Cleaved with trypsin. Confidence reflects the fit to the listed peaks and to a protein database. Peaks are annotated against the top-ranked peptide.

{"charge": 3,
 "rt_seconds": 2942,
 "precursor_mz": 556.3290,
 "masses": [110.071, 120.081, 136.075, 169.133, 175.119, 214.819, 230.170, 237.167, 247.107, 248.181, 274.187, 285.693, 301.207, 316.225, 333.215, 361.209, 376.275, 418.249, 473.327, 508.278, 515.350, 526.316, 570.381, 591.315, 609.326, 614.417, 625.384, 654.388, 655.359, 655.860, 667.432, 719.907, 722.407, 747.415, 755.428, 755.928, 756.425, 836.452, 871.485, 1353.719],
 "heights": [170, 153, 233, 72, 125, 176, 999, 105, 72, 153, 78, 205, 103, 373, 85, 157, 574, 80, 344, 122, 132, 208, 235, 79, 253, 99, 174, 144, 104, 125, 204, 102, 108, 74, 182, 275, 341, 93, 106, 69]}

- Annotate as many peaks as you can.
  376.28 [y_1] | 316.23 [y_3++] | 361.21 [b_1] | 508.28 [b_2] | 609.33 [b_3] | 722.41 [b_4] | 836.45 [b_5] | 515.35 [y_2-NH3] | 614.42 [y_3-NH3] | 591.32 [b_3-H2O] | 333.22 [a_1] | 120.08 [Imm-F] | 230.17 [intact tag]

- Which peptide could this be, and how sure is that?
  - (tmt)-MFTINAEVRK(tmt)	99%

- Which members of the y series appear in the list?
  y1 and y3.

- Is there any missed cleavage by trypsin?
  n = 1; after R9.

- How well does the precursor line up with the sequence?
  m/z (calc) = 556.3287; error = +0.6 ppm.